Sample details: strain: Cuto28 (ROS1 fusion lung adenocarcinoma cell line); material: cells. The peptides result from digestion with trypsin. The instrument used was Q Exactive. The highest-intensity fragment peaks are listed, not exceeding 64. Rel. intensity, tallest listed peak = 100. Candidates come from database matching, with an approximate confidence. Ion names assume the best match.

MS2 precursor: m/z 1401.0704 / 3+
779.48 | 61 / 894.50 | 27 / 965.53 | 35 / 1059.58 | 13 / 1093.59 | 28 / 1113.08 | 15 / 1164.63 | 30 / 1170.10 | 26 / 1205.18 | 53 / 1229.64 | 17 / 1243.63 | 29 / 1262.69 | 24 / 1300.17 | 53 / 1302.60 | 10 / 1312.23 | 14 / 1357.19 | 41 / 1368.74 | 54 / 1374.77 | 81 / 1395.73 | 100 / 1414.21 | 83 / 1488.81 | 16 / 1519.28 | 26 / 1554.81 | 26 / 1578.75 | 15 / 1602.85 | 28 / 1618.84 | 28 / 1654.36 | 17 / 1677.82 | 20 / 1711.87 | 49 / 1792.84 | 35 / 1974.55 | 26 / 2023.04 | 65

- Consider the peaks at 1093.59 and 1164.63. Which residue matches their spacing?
  Here the gap is 71.04, a match for alanine (A) with its residue mass of 71.04.

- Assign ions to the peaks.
  y4 at 779.48 | y5 at 894.50 | y6 at 965.53 | y7 at 1093.59 | y8 at 1164.63 | y10 at 1374.77 | y11 at 1488.81 | y12 at 1602.85 | y16++ at 1205.18 | y17++ at 1262.69 | y18++ at 1312.23 | b7 at 1059.58 | b8 at 1302.60 | b10 at 1578.75 | b11 at 1677.82 | b12 at 1792.84 | b13++ at 1113.08 | b14++ at 1170.10 | b15++ at 1243.63 | b16++ at 1300.17 | b17++ at 1357.19 | b18++ at 1414.21 | b20++ at 1519.28 | b21++ at 1554.81 | b22++ at 1618.84 | b23++ at 1654.36 | b24++ at 1711.87

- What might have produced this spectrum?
  [+42.0106]-AQQAADK[+304.2071]Y[+79.9663]LYVDK[+304.2071]NFINNPLAQADWAAK[+304.2071]
Reliability: fairly high, 90%
Competing matches: [+42.0106]-AQQAADK[+304.2071]YLY[+79.9663]VDK[+304.2071]NFINNPLAQADWAAK[+304.2071] (very low, 5%)
Localization is not certain.

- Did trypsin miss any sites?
  Cleavage did not occur after K7 and K13; the total is 2.

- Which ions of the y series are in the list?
  y4, y5, y6, y7, y8, y10, y11, y12, y16, y17 and y18.

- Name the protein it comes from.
  Myosin-9 (MYH9, P35579), residues 2 to 29.